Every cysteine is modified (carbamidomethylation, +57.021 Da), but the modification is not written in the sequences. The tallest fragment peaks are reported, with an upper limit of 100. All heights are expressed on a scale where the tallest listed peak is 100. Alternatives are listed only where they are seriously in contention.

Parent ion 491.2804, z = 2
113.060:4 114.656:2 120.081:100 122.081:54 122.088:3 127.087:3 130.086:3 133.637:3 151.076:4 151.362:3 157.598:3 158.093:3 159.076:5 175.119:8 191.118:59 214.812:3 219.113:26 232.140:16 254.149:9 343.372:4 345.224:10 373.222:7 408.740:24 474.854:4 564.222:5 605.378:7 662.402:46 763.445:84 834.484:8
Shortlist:
#1 FATGLFLGR	near certain
PTMs: none
Formula: C47H72N12O11
Matched intensity: 79%
Backbone bonds with an ion: 7 of 8
Source protein: Catechol O-methyltransferase domain-containing protein 1 (COMTD1, Q86VU5)
Ions assigned: {"120.081": "immonium F", "158.093": "y1-NH3", "159.076": "TG internal", "175.119": "y1", "191.118": "a2", "219.113": "b2", "232.140": "y2", "345.224": "y3", "373.222": "y7-H2O++", "408.740": "y8-H2O++", "605.378": "y5", "662.402": "y6", "763.445": "y7", "834.484": "y8"}

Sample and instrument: The sample was obtained from Homo sapiens. Precursors were fragmented using HCD.